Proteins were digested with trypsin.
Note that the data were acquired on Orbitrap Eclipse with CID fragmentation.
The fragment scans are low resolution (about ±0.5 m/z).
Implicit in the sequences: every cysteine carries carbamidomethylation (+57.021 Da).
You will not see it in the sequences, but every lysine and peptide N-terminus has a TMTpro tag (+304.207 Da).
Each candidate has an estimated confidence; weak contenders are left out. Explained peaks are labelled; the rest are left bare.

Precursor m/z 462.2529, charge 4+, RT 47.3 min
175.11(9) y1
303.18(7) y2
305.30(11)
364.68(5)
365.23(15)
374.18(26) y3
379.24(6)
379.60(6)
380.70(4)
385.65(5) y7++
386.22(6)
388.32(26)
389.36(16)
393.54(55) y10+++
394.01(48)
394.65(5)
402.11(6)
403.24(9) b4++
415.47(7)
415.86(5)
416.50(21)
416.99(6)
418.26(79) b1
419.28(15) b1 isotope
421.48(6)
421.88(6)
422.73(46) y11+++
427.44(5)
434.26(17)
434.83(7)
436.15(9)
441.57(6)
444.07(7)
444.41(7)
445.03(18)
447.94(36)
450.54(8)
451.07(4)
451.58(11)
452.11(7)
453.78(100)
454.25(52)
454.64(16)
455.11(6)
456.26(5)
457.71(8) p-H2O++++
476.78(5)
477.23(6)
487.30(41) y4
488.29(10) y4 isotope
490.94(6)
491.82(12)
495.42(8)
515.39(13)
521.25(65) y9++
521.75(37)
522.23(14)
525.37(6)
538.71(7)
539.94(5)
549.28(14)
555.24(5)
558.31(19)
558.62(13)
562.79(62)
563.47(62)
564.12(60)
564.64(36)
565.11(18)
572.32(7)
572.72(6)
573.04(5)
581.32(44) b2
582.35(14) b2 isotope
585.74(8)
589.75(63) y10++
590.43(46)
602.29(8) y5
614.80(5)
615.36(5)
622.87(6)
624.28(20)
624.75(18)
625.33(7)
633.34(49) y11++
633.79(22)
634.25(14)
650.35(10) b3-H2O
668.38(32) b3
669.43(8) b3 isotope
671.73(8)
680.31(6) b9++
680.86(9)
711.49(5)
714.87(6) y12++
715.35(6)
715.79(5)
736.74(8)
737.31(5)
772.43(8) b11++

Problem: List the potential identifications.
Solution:
* LYSHDRPADLAQR (99%)

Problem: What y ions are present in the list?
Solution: y1, y2, y3, y4, y5, y7, y9, y10, y11 and y12.

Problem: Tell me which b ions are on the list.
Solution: b1, b2, b3, b4, b9 and b11.

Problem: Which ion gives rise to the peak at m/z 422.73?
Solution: Identity of m/z 422.73: y11+++ - the last 11 residues (SHDRPADLAQR), charge 3+.

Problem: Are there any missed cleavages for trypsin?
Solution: None present.